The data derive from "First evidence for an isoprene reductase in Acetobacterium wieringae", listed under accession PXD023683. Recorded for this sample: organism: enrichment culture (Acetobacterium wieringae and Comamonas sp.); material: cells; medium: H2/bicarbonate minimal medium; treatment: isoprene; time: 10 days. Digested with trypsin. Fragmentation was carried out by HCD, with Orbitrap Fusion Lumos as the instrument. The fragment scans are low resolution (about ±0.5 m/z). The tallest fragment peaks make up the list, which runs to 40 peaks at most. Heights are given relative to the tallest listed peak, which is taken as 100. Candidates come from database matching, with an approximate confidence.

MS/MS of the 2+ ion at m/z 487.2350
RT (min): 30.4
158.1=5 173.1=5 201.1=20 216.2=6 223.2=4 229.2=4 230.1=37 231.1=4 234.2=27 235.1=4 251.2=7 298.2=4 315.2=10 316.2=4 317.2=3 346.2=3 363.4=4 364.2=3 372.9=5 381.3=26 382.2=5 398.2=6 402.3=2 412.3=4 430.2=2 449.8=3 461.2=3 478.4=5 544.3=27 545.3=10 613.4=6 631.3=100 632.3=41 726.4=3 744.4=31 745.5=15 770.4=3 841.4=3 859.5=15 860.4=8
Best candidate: GGDLSYFSK
Conf.: 99%
Modifications: none
Elemental formula: C44H64N10O15
Monoisotopic mass: 972.4553 Da
Mass error: +0.2 ppm
Explained intensity: 82%
Backbone bonds with an ion: 6 of 8
Precursor neutral mass: 972.455 Da
Assigned peaks: 216.2 -> y(2)-H2O, 230.1 -> b(3), 234.2 -> y(2), 315.2 -> a(4), 372.9 -> y(6)²⁺, 381.3 -> y(3), 382.2 -> y(3) iso1, 402.3 -> a(5), 412.3 -> b(5)-H2O, 430.2 -> b(5), 478.4 -> precursor-H2O²⁺, 544.3 -> y(4), 545.3 -> y(4) iso1, 613.4 -> y(5)-H2O, 631.3 -> y(5), 632.3 -> y(5) iso1, 726.4 -> y(6)-H2O, 744.4 -> y(6), 745.5 -> y(6) iso1, 841.4 -> y(7)-H2O, 859.5 -> y(7), 860.4 -> y(7) iso1